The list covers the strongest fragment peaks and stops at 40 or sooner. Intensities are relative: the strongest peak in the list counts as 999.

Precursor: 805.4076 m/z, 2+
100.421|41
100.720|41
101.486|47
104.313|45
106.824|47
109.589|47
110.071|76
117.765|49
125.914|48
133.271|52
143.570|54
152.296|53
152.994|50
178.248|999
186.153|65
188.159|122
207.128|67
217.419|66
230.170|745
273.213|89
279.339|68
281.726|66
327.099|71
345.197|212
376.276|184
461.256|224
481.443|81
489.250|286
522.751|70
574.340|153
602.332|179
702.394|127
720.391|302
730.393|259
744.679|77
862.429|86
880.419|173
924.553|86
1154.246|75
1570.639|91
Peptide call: [TMT6plex]-DGSLQC[Carbamidomethyl]PSC[Carbamidomethyl]K[TMT6plex]
Certainty: 0.99
Calculated monoisotopic mass: 1608.8006 Da
Matched intensity: 50%
Bond coverage: 6 of 9
Protein: Probable E3 ubiquitin-protein ligase DTX2 (DTX2, Q86UW9)
Residues: 464-473
Precursor neutral mass: 1608.801 Da
Stretches of unproven order: G2-S3, P7-C9
Peak assignments:
ion	m/z
tag ion	230.17
b(1)	345.20
y(1)	376.28
a(3)	461.26
b(3)	489.25
a(4)	574.34
b(4)	602.33
a(5)	702.39
y(4)	720.39
b(5)	730.39
y(5)	880.42

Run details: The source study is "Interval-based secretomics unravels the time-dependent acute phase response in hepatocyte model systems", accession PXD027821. Species: Homo sapiens. Sample conditions: material: secretome (cell culture supernatant). Digestion was done with trypsin. Which instrument? Q Exactive.